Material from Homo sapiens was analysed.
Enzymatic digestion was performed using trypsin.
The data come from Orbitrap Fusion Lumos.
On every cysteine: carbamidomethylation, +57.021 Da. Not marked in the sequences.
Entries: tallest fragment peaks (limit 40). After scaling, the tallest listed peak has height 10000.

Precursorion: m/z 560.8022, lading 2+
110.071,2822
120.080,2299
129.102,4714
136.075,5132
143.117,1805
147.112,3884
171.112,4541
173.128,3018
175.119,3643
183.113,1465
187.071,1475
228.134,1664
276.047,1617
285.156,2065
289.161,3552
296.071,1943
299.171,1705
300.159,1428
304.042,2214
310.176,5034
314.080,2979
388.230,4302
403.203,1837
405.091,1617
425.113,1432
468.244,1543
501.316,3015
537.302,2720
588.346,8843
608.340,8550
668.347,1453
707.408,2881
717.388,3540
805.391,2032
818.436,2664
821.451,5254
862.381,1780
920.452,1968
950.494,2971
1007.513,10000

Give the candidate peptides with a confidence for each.
LGENVANIYK (prob. 0.99)

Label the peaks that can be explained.
129.102 = y(1)-18, 136.075 = Y immonium, 143.117 = a(2), 147.112 = y(1), 171.112 = b(2), 187.071 = int. GE, 228.134 = int. NI, 285.156 = int. NVA, 299.171 = int. ANI, 300.159 = b(3), 310.176 = y(2), 537.302 = y(4), 608.340 = y(5), 707.408 = y(6), 821.451 = y(7), 950.494 = y(8), 1007.513 = y(9)

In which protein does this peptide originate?
F-box only protein 7 (FBXO7, Q9Y3I1), residues 290 to 299.